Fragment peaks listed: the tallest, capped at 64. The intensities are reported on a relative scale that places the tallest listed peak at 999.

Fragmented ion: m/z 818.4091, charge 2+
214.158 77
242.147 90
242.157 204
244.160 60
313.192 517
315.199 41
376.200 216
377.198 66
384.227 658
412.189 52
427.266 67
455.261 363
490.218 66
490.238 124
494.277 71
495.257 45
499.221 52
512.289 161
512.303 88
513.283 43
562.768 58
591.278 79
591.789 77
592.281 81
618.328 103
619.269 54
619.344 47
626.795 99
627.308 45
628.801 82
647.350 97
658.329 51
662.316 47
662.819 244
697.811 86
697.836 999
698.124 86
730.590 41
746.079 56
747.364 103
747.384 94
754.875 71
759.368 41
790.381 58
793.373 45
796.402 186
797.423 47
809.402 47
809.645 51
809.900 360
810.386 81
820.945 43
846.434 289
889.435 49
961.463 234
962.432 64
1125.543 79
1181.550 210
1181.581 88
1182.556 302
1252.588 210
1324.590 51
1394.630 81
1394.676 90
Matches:
* [+57.0215]-ALAAAGYDVEKNNSR (fair)
Precursor neutral mass: 1634.804 Da
Peak labels: {"a2": 214.158, "b2": 242.147, "b3": 313.192, "y3": 376.200, "b4": 384.227, "a5": 427.266, "b5": 455.261, "y4": 490.238, "b6-H2O": 494.277, "b6": 512.289, "y9²⁺": 562.768, "y10²⁺": 591.278, "y5": 618.328, "y11²⁺": 626.795, "y12²⁺": 662.316, "y13²⁺": 697.836, "y6": 747.384, "b8": 790.381, "parent-H2O²⁺": 809.402, "parent-NH3²⁺": 809.900, "y7": 846.434, "b9": 889.435, "y8": 961.463, "y10": 1181.550, "y10 iso1": 1182.556, "y11": 1252.588, "y13": 1394.676}

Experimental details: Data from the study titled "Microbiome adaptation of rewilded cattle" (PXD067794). The specimen is from Bos taurus. Experimental condition: material: feces; setting: rewilded free-ranging herd, forest and coastal foraging; extract: microbial cell protein, in-gel tryptic digest. Proteins were proteolysed with trypsin. Spectra from timsTOF Pro.